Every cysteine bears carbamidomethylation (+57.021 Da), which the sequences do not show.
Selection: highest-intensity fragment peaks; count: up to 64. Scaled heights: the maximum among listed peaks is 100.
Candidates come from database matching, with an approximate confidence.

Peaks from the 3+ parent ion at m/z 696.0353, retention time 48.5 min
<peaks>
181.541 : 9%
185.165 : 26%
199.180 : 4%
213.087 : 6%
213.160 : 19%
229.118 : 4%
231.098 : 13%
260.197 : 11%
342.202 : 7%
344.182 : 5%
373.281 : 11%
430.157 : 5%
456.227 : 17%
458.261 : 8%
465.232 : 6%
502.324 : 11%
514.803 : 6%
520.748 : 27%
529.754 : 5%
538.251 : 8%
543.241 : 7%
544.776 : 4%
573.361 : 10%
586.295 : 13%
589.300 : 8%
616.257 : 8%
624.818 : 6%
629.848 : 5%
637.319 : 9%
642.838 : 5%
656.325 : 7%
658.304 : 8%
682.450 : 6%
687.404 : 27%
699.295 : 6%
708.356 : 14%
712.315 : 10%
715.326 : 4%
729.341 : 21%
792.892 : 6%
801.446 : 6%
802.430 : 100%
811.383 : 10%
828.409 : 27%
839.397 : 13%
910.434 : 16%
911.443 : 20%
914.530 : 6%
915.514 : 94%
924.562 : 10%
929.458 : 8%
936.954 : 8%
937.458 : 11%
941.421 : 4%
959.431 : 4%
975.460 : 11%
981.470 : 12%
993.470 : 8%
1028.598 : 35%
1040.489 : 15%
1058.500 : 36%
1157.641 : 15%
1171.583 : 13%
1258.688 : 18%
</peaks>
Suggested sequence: IVENSDAVTEILN[+0.9840]NAELLK
Assignment confidence: 0.95
Modifications: deamidation on N13; Calculated monoisotopic mass: 2085.0841 Da; Precursor mass error: -0.0 ppm; Cleavages seen: 14 of 18; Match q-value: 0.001; From protein: 26S proteasome non-ATPase regulatory subunit 5 (PSMD5, Q16401); Location: 110-128; Organism: Homo sapiens; Observed mass: 2085.084 Da
Interpreted peaks: 185.165 = a(2), 213.087 = int(TE-H2O), 213.160 = b(2), 229.118 = int(VE), 231.098 = int(TE), 260.197 = y(2), 342.202 = b(3), 344.182 = int(TEI), 373.281 = y(3), 430.157 = int(N[+0.9840]NAE), 458.261 = y(8)^2+, 502.324 = y(4), 514.803 = y(9)^2+, 573.361 = y(5), 629.848 = y(11)^2+, 658.304 = b(6), 687.404 = y(6), 712.315 = b(7)-NH3, 729.341 = b(7), 802.430 = y(7), 811.383 = b(8)-NH3, 828.409 = b(8), 911.443 = b(9)-H2O, 915.514 = y(8), 929.458 = b(9), 1028.598 = y(9), 1040.489 = b(10)-H2O, 1058.500 = b(10), 1157.641 = y(10), 1171.583 = b(11), 1258.688 = y(11)

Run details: Sample species: Homo sapiens. Enzyme used for proteolysis: trypsin. These spectra were measured on Orbitrap Eclipse.